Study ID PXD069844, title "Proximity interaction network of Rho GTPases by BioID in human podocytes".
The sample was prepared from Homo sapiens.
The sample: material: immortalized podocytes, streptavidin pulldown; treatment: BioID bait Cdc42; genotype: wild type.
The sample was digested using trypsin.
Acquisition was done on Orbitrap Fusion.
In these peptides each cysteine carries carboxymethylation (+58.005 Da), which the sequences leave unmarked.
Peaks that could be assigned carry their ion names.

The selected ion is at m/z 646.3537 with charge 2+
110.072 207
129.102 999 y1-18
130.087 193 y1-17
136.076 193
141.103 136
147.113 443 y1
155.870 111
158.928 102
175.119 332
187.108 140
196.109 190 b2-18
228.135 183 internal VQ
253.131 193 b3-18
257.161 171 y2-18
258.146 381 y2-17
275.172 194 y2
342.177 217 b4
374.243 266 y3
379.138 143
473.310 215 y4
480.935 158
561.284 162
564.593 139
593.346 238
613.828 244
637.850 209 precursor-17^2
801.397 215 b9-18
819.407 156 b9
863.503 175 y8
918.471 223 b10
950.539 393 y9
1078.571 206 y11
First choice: (+27.99)-GKGASGSFVVVQK
Match confidence: 0.90
Competing matches: none in contention
Calculated mass: 1290.6932 Da; Mass error: -0.3 ppm; Matched intensity: 69%; Cleavages seen: 7 of 12; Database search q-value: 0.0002; Protein: Heterochromatin protein 1-binding protein 3 (HP1BP3, Q5SSJ5); Protein positions: 221-233; Species: Homo sapiens; Measured neutral mass: 1290.693 Da; Stretches of unproven order: G1-K2, G3-A4, G6-V9